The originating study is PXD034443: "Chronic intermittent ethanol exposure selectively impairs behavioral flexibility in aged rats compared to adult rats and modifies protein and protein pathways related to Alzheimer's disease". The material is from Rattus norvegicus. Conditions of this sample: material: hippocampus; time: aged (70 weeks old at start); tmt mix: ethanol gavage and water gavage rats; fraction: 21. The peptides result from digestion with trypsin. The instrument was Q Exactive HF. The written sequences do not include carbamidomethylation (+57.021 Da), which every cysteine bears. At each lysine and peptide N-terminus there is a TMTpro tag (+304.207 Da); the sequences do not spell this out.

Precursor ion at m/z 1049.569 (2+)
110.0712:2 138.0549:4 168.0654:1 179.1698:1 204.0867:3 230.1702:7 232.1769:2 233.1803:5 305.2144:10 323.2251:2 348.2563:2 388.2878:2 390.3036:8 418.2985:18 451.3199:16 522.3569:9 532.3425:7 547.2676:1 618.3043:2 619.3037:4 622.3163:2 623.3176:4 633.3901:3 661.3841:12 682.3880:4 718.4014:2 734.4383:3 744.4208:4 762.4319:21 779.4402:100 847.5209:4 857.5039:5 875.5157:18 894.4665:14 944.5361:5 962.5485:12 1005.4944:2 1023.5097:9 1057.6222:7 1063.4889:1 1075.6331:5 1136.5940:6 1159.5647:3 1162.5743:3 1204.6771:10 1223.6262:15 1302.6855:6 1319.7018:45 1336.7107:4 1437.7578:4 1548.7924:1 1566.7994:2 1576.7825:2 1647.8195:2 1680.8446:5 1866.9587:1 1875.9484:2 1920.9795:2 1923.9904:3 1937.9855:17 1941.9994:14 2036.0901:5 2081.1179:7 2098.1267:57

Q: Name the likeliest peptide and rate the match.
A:
1) INETISLEDPCAK (near certain, 99%)

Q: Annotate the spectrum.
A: 451.3199 = y1 | 522.3569 = y2 | 682.3880 = y3 | 779.4402 = y4 | 894.4665 = y5 | 1023.5097 = y6 | 1136.5940 = y7 | 1223.6262 = y8 | 1336.7107 = y9 | 1437.7578 = y10 | 1566.7994 = y11 | 1680.8446 = y12 | 418.2985 = b1 | 532.3425 = b2 | 661.3841 = b3 | 762.4319 = b4 | 875.5157 = b5 | 962.5485 = b6 | 1075.6331 = b7 | 1204.6771 = b8 | 1319.7018 = b9 | 1576.7825 = b11 | 1647.8195 = b12 | 1005.4944 = y6-18 | 1548.7924 = y11-18 | 744.4208 = b4-18 | 857.5039 = b5-18 | 944.5361 = b6-18 | 1057.6222 = b7-18 | 1302.6855 = b9-17 | 390.3036 = a1 | 633.3901 = a3 | 734.4383 = a4 | 847.5209 = a5 | 2098.1267 = prec | 305.2144 = tag ion

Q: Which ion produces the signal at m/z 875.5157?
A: m/z 875.5157: b5, the first 5 residues (INETI), charge 1+.